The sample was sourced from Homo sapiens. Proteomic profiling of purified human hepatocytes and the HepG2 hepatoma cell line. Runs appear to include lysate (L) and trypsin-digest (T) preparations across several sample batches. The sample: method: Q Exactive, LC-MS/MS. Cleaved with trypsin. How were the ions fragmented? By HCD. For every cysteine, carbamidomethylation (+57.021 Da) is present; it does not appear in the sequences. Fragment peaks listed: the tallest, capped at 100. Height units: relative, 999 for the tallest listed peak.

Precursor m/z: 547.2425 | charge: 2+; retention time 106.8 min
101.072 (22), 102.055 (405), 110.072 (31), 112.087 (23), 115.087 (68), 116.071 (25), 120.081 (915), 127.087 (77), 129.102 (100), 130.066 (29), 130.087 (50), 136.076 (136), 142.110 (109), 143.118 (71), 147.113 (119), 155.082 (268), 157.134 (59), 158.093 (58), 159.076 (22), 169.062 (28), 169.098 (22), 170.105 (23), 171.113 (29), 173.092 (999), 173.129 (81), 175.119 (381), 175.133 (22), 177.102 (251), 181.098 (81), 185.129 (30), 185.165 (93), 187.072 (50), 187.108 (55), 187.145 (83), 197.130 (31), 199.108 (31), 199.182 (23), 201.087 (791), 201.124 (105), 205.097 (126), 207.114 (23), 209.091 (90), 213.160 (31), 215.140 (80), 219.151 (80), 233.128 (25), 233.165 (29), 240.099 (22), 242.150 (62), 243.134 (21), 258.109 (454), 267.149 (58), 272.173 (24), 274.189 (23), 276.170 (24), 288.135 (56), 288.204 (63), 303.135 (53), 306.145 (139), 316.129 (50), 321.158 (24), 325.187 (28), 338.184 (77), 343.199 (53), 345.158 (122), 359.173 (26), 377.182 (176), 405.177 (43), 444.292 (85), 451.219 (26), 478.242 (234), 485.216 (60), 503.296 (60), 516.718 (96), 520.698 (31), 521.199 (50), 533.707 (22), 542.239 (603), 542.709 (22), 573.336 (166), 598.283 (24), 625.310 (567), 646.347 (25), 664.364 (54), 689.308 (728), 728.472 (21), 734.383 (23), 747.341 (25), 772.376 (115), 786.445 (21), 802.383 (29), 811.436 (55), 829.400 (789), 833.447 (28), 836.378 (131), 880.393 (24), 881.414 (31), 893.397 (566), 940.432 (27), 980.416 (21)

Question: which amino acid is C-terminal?
That is arginine (R).

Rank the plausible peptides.
AEGFFGM(ox)YR (confidence 99%)

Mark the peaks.
y1 +R at 175.119, y2 +Y at 338.184, y3 +M(ox) at 485.216, y4 +G at 542.239, y5 +F at 689.308, y5²⁺ at 345.158, y6 +F at 836.378, y7 +G at 893.397, b2 +AE at 201.087, b3 +G at 258.109, b4 +F at 405.177, y1-NH3 at 158.093, y2-NH3 at 321.158, y4-CH4SO at 478.242, y5-CH4SO at 625.310, y6-CH4SO at 772.376, y7-CH4SO at 829.400, b3-H2O at 240.099, a2 at 173.092, a4 at 377.182, internal EG-CO at 159.076, internal EG-H2O at 169.062, internal GF-CO at 177.102, internal EG at 187.072, internal GF at 205.097, imm E at 102.055, imm R-NH3 at 112.087, imm F at 120.081, imm Y at 136.076

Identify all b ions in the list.
b2, b3 and b4.